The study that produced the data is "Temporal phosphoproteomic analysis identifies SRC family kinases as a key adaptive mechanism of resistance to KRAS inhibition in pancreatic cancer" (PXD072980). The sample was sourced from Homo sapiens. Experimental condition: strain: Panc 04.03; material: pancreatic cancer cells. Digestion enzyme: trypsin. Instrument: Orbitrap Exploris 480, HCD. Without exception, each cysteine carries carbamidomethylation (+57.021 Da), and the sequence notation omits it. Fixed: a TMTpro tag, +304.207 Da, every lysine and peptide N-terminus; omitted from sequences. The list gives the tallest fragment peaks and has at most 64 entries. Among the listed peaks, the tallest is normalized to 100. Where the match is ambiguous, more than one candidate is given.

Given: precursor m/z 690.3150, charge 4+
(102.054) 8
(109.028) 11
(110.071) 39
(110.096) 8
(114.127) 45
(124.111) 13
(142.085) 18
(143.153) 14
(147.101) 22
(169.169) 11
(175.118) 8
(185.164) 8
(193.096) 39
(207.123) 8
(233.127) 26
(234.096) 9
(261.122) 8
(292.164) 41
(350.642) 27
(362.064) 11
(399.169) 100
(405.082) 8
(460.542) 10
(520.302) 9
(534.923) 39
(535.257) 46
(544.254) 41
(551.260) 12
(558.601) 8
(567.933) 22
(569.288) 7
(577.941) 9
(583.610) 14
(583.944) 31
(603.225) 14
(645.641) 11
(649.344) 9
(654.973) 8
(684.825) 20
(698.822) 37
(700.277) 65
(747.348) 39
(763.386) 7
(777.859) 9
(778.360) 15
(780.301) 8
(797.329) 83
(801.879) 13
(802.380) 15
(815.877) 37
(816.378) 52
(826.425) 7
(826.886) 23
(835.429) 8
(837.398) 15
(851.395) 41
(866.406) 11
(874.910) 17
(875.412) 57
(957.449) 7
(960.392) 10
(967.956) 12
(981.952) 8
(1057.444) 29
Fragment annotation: 102.054 = Imm-E, 110.071 = Imm-H, 175.118 = y1, 233.127 = int PY-CO, 261.122 = int PY, 350.642 = y5²⁺, 399.169 = y6²⁺, 520.302 = b3, 544.254 = b12³⁺, 567.933 = b13³⁺, 603.225 = y4, 649.344 = b4, 698.822 = b10²⁺, 700.277 = y5, 747.348 = b11²⁺, 763.386 = b5, 780.301 = y6-NH3, 797.329 = y6, 815.877 = b12²⁺, 816.378 = b12²⁺ 13C, 851.395 = b13²⁺, 960.392 = y7, 1057.444 = y8
Peptide candidates:
* GTGENSTCREPHAPYPPGY[Phospho]QR (confident, 99%)
PTMs: phosphorylation on Y19; Elemental formula: C108[13C]7H174N33[15N]2O40PS; Monoisotopic mass: 2757.2291 Da; Bonds covered: 12 of 20; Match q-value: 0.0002; Protein match: Protocadherin Fat 1 (FAT1, Q14517); Protein positions: 4505-4525; Precursor neutral mass: 2757.231 Da; Residues the ladder does not order: G1-G3, S6-E10, G18-Q20